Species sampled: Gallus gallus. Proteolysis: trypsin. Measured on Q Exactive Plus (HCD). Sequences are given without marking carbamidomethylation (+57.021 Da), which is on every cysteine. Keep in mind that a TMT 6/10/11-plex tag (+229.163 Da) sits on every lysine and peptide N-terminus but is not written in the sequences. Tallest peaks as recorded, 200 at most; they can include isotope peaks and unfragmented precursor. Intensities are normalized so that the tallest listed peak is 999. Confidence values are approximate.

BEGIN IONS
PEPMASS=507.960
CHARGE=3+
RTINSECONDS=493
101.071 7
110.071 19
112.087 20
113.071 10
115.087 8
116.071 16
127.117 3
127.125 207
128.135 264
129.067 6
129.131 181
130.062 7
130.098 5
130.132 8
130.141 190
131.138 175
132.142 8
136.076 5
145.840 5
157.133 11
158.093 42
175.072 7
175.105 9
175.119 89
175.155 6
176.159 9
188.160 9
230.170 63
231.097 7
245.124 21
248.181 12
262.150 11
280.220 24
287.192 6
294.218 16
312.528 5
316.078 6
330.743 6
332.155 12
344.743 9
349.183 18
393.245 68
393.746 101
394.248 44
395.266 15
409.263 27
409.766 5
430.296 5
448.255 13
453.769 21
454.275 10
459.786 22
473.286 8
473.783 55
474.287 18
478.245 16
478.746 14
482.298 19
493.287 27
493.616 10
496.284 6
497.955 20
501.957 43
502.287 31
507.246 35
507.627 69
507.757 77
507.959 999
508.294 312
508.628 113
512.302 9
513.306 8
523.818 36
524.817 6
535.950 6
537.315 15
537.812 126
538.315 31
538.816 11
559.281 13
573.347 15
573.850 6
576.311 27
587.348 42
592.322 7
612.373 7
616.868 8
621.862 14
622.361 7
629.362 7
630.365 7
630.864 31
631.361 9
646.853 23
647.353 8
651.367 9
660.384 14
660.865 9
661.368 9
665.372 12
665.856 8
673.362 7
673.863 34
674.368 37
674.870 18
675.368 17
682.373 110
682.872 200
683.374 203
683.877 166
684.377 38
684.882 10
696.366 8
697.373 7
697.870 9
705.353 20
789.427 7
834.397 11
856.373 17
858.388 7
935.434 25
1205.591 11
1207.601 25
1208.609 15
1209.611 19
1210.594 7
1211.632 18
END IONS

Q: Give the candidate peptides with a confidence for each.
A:
  KTEEQVSSR (high, 99%)

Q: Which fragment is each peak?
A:
ion	m/z
imm Q	101.071
imm R-NH3	112.087
reporter	127.125
reporter	128.135
reporter	129.131
reporter	130.132
reporter	130.141
reporter	131.138
reporter iso1	132.142
y1-NH3	158.093
y1	175.119
tag ion	230.170
y2-NH3	245.124
y2	262.150
b1++	294.218
y3-NH3	332.155
b2++	344.743
y3	349.183
b3++	409.263
b3++ iso1	409.766
y4	448.255
b4++	473.783
b4++ iso1	474.287
parent-H2O+++	501.957
parent-H2O+++ iso1	502.287
parent+++	507.959
parent+++ iso1	508.294
parent+++ iso2	508.628
b5++	537.812
b5++ iso1	538.315
b5++ iso2	538.816
y5-NH3	559.281
y5	576.311
b6++	587.348
b7-H2O++	621.862
b7-H2O++ iso1	622.361
b7++	630.864
b7++ iso1	631.361
b8-H2O++	665.372
y6	705.353
y7	834.397
y8	935.434

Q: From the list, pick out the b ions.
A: b1, b2, b3, b4, b5, b6 and b7.

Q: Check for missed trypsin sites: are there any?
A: After K1; 1 in total.